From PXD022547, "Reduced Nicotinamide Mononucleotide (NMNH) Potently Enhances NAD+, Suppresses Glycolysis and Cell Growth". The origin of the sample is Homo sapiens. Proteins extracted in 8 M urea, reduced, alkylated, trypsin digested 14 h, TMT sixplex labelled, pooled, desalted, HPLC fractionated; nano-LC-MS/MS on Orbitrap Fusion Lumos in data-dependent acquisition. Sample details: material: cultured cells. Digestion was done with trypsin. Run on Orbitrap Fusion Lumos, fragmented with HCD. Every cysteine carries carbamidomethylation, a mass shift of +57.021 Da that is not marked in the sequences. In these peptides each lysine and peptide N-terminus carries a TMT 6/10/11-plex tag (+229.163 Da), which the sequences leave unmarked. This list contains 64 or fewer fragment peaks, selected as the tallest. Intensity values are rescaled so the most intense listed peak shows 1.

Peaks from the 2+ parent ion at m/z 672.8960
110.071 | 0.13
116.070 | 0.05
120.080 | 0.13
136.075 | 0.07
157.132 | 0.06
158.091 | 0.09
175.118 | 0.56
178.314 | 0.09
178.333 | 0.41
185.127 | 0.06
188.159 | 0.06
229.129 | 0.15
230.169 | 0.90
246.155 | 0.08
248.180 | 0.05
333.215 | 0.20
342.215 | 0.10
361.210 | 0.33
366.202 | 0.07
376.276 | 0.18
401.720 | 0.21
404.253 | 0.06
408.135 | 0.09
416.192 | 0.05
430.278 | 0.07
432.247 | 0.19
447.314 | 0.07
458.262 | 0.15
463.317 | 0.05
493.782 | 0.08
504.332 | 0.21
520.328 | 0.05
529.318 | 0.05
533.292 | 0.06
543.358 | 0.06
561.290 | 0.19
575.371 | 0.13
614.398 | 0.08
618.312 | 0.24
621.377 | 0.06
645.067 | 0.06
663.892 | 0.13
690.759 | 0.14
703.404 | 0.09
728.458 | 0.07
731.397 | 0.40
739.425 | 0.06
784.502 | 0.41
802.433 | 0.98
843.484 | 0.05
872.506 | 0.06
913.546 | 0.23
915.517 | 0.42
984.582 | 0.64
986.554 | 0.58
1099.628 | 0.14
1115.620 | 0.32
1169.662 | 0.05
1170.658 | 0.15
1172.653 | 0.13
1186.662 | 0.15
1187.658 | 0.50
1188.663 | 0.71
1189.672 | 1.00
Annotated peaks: {"175.118": "y1+", "246.155": "y2+", "430.278": "y4+", "543.358": "y5+", "614.398": "y6+", "784.502": "y8+", "913.546": "y9+", "984.582": "y10+", "361.210": "b1+", "432.247": "b2+", "561.290": "b3+", "618.312": "b4+", "731.397": "b5+", "802.433": "b6+", "915.517": "b7+", "986.554": "b8+", "1099.628": "b9+", "158.091": "y1-NH3+", "229.129": "y2-NH3+", "342.215": "y3-NH3+", "333.215": "a1+", "404.253": "a2+", "533.292": "a3+", "703.404": "a5+", "663.892": "parent-H2O++", "157.132": "internal LA-CO", "185.127": "internal LA", "230.169": "whole tag"}
Best hit: MAEGLALALAR [confident, 99%]
Mods: only the fixed ones | Mass error: -1.7 ppm | Intensity explained: 56% | Cleavages seen: 10 of 10 | Source protein: Golgin subfamily A member 1 (GOLGA1, Q92805) | Residues: 120-130 | Protein's organism: Homo sapiens | Precursor neutral mass: 1343.777 Da | Stretches of unproven order: none